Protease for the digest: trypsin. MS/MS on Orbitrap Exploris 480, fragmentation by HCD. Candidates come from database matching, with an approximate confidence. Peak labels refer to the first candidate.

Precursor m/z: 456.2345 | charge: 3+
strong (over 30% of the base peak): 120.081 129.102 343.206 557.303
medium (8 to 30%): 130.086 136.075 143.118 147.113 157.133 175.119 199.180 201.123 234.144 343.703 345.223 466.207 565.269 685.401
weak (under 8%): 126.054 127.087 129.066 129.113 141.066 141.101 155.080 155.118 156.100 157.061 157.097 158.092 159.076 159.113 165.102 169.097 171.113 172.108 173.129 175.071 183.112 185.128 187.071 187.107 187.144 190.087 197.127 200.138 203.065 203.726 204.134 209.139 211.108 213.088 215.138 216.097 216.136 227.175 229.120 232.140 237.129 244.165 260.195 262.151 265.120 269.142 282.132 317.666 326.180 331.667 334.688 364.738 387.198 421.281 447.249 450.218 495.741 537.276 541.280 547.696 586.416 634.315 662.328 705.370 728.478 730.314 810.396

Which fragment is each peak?
120.081 (F immonium) | 129.066 (b2) | 129.113 (R immonium) | 158.092 (y1-17) | 172.108 (y3^2) | 175.119 (y1) | 326.180 (y3-17) | 331.667 (b7^2) | 343.206 (y3) | 466.207 (b5) | 537.276 (a6) | 541.280 (y5-17) | 565.269 (b6) | 662.328 (b7) | 705.370 (y6)

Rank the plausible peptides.
GAAHEVPFSQPAR
Probability: 0.85

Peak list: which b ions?
b2, b5, b6 and b7.

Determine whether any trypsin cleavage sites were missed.
No missed sites.

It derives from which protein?
Serine carboxypeptidase-like 46 (SCPL46, Q8VY01), residues 435 to 447; it is shared, with other genes numbering 2.

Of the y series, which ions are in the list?
y1, y3 and y6.